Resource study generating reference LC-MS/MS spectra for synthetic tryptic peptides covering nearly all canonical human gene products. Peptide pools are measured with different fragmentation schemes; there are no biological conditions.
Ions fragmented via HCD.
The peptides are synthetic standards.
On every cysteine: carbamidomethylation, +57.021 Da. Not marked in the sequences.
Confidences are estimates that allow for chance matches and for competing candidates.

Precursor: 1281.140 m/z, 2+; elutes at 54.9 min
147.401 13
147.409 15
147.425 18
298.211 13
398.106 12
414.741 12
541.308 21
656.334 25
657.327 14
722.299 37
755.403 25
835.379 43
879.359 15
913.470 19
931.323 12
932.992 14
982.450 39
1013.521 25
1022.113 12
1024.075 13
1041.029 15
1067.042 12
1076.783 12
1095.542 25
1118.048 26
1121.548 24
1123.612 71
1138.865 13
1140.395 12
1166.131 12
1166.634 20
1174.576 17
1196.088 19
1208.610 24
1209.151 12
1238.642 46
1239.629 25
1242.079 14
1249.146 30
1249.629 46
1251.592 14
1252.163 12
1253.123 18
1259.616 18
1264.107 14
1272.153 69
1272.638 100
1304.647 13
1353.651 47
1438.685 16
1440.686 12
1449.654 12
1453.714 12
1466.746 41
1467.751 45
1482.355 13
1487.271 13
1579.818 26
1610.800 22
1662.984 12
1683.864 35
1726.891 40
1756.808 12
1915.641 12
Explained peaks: 541.308: y5+, 656.334: y6+, 722.299: b7+, 755.403: y7+, 835.379: b8+, 913.470: y9+, 982.450: b9+, 1013.521: y19++, 1095.542: b10+, 1123.612: y11+, 1196.088: y22++, 1208.610: b11+, 1238.642: y12+, 1272.153: precursor-H2O++, 1272.638: precursor-NH3++, 1353.651: y13+, 1438.685: b13+, 1466.746: y14+, 1467.751: y14+ isotope, 1579.818: y15+, 1726.891: y16+
What it could be:
1. AVYSDADIFLLDDPLSAVDSHVAK [high]
PTMs: none
Intensity explained: 54%
Measured neutral mass: 2560.265 Da